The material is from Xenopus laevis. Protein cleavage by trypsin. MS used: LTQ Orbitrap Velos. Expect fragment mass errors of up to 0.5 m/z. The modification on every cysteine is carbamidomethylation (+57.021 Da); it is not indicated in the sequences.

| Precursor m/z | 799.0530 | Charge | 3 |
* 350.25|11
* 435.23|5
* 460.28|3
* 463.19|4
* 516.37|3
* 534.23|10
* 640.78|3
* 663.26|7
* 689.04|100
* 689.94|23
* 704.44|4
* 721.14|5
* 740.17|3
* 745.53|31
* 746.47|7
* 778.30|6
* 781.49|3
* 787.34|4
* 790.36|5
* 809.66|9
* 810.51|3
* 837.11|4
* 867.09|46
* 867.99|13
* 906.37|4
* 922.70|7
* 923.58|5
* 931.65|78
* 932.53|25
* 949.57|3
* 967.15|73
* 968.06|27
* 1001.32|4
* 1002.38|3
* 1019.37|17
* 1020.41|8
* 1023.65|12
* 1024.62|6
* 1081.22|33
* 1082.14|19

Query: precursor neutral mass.
First m/z − 1.00728, then × 3: 2394.137 Da.

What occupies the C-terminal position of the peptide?
Arginine (R)

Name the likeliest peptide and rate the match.
  YADLAEDQLPSCESLKDTIAR (confidence 99%)

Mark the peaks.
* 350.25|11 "b3"
* 435.23|5 "a4"
* 460.28|3 "y4"
* 463.19|4 "b4"
* 516.37|3 "?"
* 534.23|10 "b5"
* 640.78|3 "?"
* 663.26|7 "b6"
* 689.04|100 "y12++"
* 689.94|23 "?"
* 704.44|4 "?"
* 721.14|5 "?"
* 740.17|3 "?"
* 745.53|31 "y13++"
* 746.47|7 "?"
* 778.30|6 "b7"
* 781.49|3 "b14-H2O++"
* 787.34|4 "?"
* 790.36|5 "b14++"
* 809.66|9 "y14++"
* 810.51|3 "?"
* 837.11|4 "?"
* 867.09|46 "y15++"
* 867.99|13 "?"
* 906.37|4 "b8"
* 922.70|7 "?"
* 923.58|5 "?"
* 931.65|78 "y16++"
* 932.53|25 "?"
* 949.57|3 "?"
* 967.15|73 "y17++"
* 968.06|27 "?"
* 1001.32|4 "?"
* 1002.38|3 "?"
* 1019.37|17 "b9"
* 1020.41|8 "b9 isotope"
* 1023.65|12 "y18++"
* 1024.62|6 "?"
* 1081.22|33 "y19++"
* 1082.14|19 "?"

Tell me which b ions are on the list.
b3, b4, b5, b6, b7, b8, b9 and b14.